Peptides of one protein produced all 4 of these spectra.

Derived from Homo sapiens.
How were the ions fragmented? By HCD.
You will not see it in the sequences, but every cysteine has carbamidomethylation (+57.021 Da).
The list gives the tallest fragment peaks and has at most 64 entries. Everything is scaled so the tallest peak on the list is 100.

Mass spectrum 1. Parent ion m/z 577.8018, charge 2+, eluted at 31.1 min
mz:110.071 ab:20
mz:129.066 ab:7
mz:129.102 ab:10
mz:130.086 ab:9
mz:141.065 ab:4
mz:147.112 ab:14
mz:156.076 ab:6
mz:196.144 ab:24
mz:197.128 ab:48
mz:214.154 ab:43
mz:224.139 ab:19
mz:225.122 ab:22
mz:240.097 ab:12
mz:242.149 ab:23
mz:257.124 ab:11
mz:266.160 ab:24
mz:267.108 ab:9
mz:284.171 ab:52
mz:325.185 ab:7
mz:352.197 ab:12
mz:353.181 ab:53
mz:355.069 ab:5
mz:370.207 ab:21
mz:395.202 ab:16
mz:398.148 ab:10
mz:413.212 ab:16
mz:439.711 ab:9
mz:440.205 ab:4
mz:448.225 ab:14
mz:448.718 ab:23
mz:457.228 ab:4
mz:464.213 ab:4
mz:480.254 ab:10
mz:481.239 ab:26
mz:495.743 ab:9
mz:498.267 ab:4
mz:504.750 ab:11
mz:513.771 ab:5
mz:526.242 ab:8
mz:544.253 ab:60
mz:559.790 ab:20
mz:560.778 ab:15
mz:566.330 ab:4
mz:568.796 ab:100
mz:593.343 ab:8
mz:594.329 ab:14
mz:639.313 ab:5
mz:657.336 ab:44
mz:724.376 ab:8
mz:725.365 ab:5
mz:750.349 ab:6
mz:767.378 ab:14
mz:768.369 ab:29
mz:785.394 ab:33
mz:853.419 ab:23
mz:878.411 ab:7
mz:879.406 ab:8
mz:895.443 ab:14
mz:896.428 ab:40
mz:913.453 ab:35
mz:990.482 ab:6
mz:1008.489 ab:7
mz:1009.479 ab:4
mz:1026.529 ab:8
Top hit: QLQQIMEHK (99%)
Annotation:
110.07: imm. H
129.10: y1-H2O
130.09: y1-NH3
147.11: y1
214.15: a2
224.14: b2-H2O
225.12: b2-NH3
242.15: b2
257.12: int QQ
266.16: y2-H2O
267.11: int EH
284.17: y2
352.20: b3-H2O
353.18: b3-NH3
370.21: b3
395.20: y3-H2O
398.15: int MEH
413.21: y3
448.23: y7-H2O(2+)
448.72: y7-NH3(2+)
457.23: y7(2+)
480.25: b4-H2O
481.24: b4-NH3
495.74: b8-H2O(2+)
498.27: b4
504.75: b8(2+)
513.77: y8(2+)
526.24: y4-H2O
544.25: y4
568.80: parent-H2O(2+)
593.34: b5-H2O
657.34: y5
724.38: b6-H2O
725.37: b6-NH3
767.38: y6-H2O
768.37: y6-NH3
785.39: y6
853.42: b7-H2O
895.44: y7-H2O
896.43: y7-NH3
913.45: y7
990.48: b8-H2O
1008.49: b8
1026.53: y8

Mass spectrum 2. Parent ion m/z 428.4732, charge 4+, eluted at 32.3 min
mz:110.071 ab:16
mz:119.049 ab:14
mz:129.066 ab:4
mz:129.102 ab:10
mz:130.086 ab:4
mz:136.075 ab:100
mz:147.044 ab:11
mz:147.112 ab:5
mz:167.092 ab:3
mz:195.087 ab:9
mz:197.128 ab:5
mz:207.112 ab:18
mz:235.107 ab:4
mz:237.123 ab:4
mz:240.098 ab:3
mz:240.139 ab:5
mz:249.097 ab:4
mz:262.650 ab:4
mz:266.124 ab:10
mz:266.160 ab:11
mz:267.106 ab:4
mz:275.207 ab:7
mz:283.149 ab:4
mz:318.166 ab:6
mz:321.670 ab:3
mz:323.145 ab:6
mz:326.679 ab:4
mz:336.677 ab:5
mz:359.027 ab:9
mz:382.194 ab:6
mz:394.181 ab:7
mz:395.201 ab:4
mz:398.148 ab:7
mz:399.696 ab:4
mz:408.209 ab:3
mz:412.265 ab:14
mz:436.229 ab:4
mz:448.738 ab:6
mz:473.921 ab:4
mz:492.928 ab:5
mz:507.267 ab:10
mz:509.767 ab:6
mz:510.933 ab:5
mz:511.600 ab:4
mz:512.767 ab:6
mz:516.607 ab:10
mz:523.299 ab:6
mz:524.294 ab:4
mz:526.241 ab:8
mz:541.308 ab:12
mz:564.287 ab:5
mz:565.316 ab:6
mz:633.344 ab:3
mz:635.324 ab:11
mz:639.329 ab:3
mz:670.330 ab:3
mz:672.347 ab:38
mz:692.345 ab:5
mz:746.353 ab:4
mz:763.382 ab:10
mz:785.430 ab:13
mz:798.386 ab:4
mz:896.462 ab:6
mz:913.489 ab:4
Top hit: YAGHQLQQIMEHKK (99%)
Annotation:
110.07: imm. H
129.07: int AG
129.10: y1-H2O
130.09: y1-NH3
136.08: imm. Y
147.11: y1
167.09: int GH-CO
195.09: int GH
207.11: a2
235.11: b2
249.10: int EH-H2O
266.12: int HQ
266.16: int HK
267.11: int EH
275.21: y2
323.15: int GHQ
336.68: y5(2+)
394.18: int AGHQ
395.20: int EHK
398.15: int MEH
399.70: b7(2+)
412.27: y3
436.23: int GHQL
448.74: y7-NH3(2+)
473.92: y11(3+)
492.93: y12(3+)
507.27: int HQLQ
512.77: y8-NH3(2+)
516.61: y13(3+)
523.30: y4-H2O
526.24: int MEHK
541.31: y4
670.33: b6
672.35: y5
785.43: y6
798.39: b7
896.46: y7-NH3
913.49: y7

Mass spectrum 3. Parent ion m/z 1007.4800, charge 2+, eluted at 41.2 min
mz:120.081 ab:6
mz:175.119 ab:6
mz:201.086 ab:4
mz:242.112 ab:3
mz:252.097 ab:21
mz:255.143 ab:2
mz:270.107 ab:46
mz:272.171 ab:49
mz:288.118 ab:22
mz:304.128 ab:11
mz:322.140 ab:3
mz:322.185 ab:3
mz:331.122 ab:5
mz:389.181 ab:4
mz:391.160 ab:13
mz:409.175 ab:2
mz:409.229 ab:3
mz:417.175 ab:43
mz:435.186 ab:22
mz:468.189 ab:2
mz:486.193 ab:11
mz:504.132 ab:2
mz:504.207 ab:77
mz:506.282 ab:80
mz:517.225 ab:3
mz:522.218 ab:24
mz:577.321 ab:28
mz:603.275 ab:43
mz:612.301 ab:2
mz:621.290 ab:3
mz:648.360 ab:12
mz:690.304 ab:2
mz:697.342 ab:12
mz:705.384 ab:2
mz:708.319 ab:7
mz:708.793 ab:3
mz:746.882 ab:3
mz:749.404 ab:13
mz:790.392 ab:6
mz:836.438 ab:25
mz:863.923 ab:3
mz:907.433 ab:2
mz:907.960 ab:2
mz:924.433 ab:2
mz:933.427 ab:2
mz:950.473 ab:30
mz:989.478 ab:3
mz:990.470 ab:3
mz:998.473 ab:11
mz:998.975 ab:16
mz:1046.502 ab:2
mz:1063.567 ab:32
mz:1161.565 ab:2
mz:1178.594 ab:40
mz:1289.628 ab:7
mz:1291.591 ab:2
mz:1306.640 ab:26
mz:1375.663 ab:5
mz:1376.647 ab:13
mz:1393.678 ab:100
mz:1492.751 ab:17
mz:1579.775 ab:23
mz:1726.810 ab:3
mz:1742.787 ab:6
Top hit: [+42.0106]-ASSFSVSQDLNSTAAPHPR (99%)
Annotation:
120.08: imm. F
175.12: y1
201.09: b2
255.14: y2-NH3
270.11: b3-H2O
272.17: y2
288.12: b3
304.13: int SSF-H2O
322.14: int SSF
331.12: int SQD
409.23: y3
417.18: b4-H2O
435.19: b4
504.21: b5-H2O
506.28: y4
522.22: b5
577.32: y5
603.28: b6-H2O
621.29: b6
648.36: y6
690.30: b7-H2O
697.34: y13(2+)
708.32: b7
746.88: y14(2+)
749.40: y7
790.39: y15(2+)
836.44: y8
863.92: y16(2+)
907.43: y17(2+)
950.47: y9
998.47: parent-H2O(2+)
998.98: parent-NH3(2+)
1063.57: y10
1161.57: y11-NH3
1178.59: y11
1289.63: y12-NH3
1306.64: y12
1375.66: y13-H2O
1376.65: y13-NH3
1393.68: y13
1492.75: y14
1579.78: y15
1742.79: b17

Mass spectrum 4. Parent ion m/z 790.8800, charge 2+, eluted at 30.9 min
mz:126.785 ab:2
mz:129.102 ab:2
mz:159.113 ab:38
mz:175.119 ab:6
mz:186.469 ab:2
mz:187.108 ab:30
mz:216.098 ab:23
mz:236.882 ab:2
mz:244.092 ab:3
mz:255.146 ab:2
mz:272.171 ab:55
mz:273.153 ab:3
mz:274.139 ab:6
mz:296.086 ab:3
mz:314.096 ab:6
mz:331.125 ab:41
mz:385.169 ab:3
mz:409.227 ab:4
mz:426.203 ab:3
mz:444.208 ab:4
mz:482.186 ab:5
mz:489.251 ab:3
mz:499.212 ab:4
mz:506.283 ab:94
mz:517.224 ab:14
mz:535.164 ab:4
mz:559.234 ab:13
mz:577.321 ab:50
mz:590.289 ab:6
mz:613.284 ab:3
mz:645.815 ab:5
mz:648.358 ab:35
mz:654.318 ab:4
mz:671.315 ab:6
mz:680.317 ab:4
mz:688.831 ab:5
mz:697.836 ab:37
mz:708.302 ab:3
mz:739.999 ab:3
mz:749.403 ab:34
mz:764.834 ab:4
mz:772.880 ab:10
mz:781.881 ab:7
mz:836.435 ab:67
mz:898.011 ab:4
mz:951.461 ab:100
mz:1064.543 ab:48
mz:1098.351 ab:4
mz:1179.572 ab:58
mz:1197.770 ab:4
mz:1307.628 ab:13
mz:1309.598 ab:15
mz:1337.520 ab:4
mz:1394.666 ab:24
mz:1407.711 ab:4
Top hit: SVSQDLN[+0.9840]STAAPHPR (90%)
Annotation:
159.11: a2
175.12: y1
187.11: b2
216.10: int SQ
244.09: int QD
255.15: y2-NH3
272.17: y2
274.14: b3
331.13: int SQD
385.17: b4-NH3
409.23: y3
444.21: int SQDL
489.25: y4-NH3
499.21: b5-H2O
506.28: y4
517.22: b5
577.32: y5
590.29: y11(2+)
613.28: b6-NH3
648.36: y6
654.32: y12(2+)
688.83: y13-H2O(2+)
697.84: y13(2+)
749.40: y7
781.88: parent-H2O(2+)
836.44: y8
951.46: y9
1064.54: y10
1179.57: y11
1307.63: y12
1309.60: b13
1394.67: y13

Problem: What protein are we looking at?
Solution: Snurportin-1 (SNUPN, O95149).

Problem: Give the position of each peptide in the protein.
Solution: ASSFSVSQDLNSTAAPHPR (9-27), SVSQDLNSTAAPHPR (13-27), YAGHQLQQIMEHKK (301-314), QLQQIMEHK (305-313).

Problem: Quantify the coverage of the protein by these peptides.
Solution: 33 of 360 residues (9%).